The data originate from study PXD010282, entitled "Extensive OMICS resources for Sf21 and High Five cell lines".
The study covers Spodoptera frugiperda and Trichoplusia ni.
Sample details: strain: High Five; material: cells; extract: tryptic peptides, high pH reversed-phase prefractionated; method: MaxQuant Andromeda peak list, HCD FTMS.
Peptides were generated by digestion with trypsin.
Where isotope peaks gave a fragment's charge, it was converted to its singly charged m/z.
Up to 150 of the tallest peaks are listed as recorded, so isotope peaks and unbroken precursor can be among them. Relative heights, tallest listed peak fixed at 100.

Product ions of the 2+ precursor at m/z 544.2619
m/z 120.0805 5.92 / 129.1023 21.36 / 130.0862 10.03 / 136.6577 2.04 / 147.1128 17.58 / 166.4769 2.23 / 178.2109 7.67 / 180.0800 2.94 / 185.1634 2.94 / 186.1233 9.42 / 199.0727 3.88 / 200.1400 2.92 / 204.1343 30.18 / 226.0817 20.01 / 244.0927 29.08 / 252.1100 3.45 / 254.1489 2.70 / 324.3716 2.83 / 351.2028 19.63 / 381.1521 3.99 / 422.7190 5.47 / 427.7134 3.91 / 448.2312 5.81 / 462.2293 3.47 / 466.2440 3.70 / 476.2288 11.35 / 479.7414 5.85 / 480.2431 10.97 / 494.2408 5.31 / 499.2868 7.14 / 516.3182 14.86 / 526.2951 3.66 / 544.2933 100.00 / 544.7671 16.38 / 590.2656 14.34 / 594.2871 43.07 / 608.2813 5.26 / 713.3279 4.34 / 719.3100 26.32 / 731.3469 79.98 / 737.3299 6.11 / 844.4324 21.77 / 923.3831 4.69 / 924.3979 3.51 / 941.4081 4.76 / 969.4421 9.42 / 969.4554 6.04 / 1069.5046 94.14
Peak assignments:
F immonium 120.0805
y1-H2O 129.1023
y1-NH3 130.0862
y1 147.1128
y2-H2O 186.1233
y2 204.1343
b2-H2O 226.0817
b2 244.0927
HN internal 252.1100
y3 351.2028
HNE internal 381.1521
y7++ 422.7190
y4-H2O 462.2293
a4 466.2440
b4-H2O 476.2288
y8++ 479.7414
y4 480.2431
b4 494.2408
b5-H2O 590.2656
y5 594.2871
b5 608.2813
b6-H2O 719.3100
y6 731.3469
y7 844.4324
b8 941.4081
Shortlist:
1. ENLHNEFGK, very strong
Elemental formula: C47H70N14O16 | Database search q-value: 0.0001 | From protein: ribonucleoside-diphosphate reductase (LOC113496347, A0A7E5VSQ2) | Residues the ladder does not order: none